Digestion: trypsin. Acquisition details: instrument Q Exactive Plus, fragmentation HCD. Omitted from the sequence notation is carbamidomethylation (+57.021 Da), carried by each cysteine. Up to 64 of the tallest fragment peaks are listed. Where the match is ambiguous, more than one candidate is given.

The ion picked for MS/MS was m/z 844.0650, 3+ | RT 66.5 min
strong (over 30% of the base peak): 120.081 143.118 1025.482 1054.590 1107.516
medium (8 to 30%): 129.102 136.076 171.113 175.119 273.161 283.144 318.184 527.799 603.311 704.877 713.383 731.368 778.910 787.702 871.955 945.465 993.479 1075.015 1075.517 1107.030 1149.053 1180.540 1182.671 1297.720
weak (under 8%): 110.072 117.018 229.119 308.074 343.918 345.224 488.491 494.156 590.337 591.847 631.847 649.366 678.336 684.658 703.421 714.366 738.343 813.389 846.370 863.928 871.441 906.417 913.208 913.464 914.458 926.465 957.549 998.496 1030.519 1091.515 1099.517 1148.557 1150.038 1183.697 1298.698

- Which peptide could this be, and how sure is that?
  GLFYCM(+15.99)WMQDKPLLQEELGR
Conf.: 0.99

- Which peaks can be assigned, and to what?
  y1 +R at 175.119, y3 +LG at 345.224, y5 +EE at 603.311, y6 +Q at 731.368, y8 +LL at 957.549, y9 +P at 1054.590, y9^2 at 527.799, y10 +K at 1182.671, y10^2 at 591.847, y11 +D at 1297.720, y11^2 at 649.366, y12^2 +Q at 713.383, y13^2 +M at 778.910, y14^2 +W at 871.955, y15^2 +M(+15.99) at 945.465, y16^2 +C at 1025.482, y17^2 +Y at 1107.030, y17^3 at 738.343, y18^2 +F at 1180.540, b2 +GL at 171.113, b3 +F at 318.184, b18^2 at 1150.038, y12-NH3^2 at 704.877, y15-CH4SO^2 at 913.464, y16-CH4SO^2 at 993.479, y17-CH4SO^2 at 1075.015, y18-CH4SO^2 at 1148.557, a2 at 143.118, int. CM(+15.99) at 308.074, int. CM(+15.99)W at 494.156, immonium F at 120.081, immonium Y at 136.076, y17-CH4SO^2 M+1 at 1075.517, y18-CH4SO^2 M+1 at 1149.053